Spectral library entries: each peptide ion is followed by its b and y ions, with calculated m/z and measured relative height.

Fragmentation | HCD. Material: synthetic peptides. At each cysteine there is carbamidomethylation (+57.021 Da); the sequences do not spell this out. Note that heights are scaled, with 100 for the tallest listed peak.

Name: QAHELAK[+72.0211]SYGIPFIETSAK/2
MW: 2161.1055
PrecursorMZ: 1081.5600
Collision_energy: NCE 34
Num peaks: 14
147.113 67 y1
200.103 15 b2
218.150 16 y2
305.182 18 y3
337.162 65 b3
406.230 42 y4
466.204 26 b4
535.272 31 y5
579.283 22 b10++
579.289 22 b5
850.442 19 b7
892.477 100 y8
1225.646 17 y11
1756.891 17 b15

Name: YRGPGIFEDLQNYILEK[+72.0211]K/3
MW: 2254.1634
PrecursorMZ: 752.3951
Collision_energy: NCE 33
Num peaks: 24
147.113 16 y1
320.172 4 b2
347.229 56 y2
396.214 3 b7++
476.271 27 y3
518.248 16 b9++
531.267 13 b5
574.790 4 b10++
589.356 65 y4
638.820 5 b11++
644.352 52 b6
695.841 8 b12++
702.440 43 y5
777.373 5 b13++
791.420 24 b7
865.503 29 y6
920.462 23 b8
979.546 39 y7
1035.489 100 b9
1107.604 20 y8
1148.573 28 b10
1276.632 12 b11
1335.715 4 y10
1390.675 11 b12

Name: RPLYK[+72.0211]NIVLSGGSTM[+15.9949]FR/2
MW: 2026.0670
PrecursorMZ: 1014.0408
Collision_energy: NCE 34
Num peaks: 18
175.119 60 y1
254.161 5 b2
322.187 11 y2
367.245 3 b3
528.814 4 b8++
530.309 6 b4
585.356 4 b9++
730.425 5 b5
844.468 11 b6
957.552 10 b7
971.461 100 y9
1056.620 23 b8
1169.704 17 b9
1256.736 12 b10
1313.758 8 b11
1370.779 8 b12
1457.811 9 b13
1558.859 6 b14

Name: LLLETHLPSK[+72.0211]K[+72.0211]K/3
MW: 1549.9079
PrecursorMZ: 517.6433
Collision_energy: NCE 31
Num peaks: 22
147.113 17 y1
227.175 48 b2
340.259 1 b3
347.229 17 y2
354.208 3 b6++
366.219 9 y5++
422.761 1 y6++
469.302 1 b4
491.290 11 y7++
541.814 20 y8++
547.345 6 y3
570.350 1 b5
606.335 19 y9++
634.377 10 y4
662.877 76 y10++
707.409 8 b6
719.419 18 y11++
731.430 100 y5
844.514 19 y6
981.573 8 y7
1082.620 4 y8
1211.663 1 y9

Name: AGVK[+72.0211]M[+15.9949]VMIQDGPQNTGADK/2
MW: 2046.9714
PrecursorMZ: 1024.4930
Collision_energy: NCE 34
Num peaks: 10
147.113 32 y1
228.134 30 b3
262.140 29 y2
390.198 17 y4
428.250 60 b4
491.246 31 y5
605.289 22 y6
830.400 33 y8
887.422 100 y9
1002.449 29 y10

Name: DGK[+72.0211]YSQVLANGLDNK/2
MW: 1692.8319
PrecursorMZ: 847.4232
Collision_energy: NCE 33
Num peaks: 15
147.113 15 y1
173.056 2 b2
261.156 19 y2
373.172 100 b3
376.183 12 y3
482.243 7 b8++
489.267 6 y4
536.235 3 b4
546.288 14 y5
660.331 16 y6
661.341 6 y12++
731.368 31 y7
844.452 25 y8
943.521 17 y9
1205.580 3 b11

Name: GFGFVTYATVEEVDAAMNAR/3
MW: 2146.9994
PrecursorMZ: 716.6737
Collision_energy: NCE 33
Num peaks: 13
175.119 12 y1
205.097 17 b2
246.156 9 y2
262.119 20 b3
360.199 20 y3
491.239 37 y4
508.255 10 b5
562.277 41 y5
633.314 55 y6
748.341 100 y7
847.409 18 y8
976.452 10 y9
1105.494 24 y10

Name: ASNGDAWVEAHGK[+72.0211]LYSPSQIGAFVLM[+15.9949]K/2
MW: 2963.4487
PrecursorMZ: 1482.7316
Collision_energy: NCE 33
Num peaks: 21
147.113 18 y1
294.148 100 y2
407.232 95 y3
445.168 21 b5
506.301 35 y4
516.205 27 b6
653.369 24 y5
702.284 26 b7
781.428 50 y7
801.353 22 b8
894.512 15 y8
930.395 24 b9
1001.432 24 b10
1138.491 42 b11
1195.513 25 b12
1206.655 20 y11
1395.629 54 b13
1508.713 28 b14
1671.776 29 b15
1758.808 14 b16
1826.972 11 y16

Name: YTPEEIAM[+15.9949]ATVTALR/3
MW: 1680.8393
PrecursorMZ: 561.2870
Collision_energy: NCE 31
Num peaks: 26
175.119 17 y1
230.648 2 y4++
265.118 38 b2
280.182 6 y5++
288.203 5 y2
359.240 30 y3
362.171 3 b3
439.742 4 y8++
460.288 100 y4
475.260 5 y9++
559.356 53 y5
620.256 3 b5
660.404 62 y6
709.371 10 y13++
731.441 43 y7
733.340 7 b6
759.895 2 y14++
804.377 3 b7
878.476 6 y8
949.514 8 y9
951.413 2 b8
1022.450 2 b9
1062.598 2 y10
1123.498 1 b10
1191.640 4 y11
1320.683 2 y12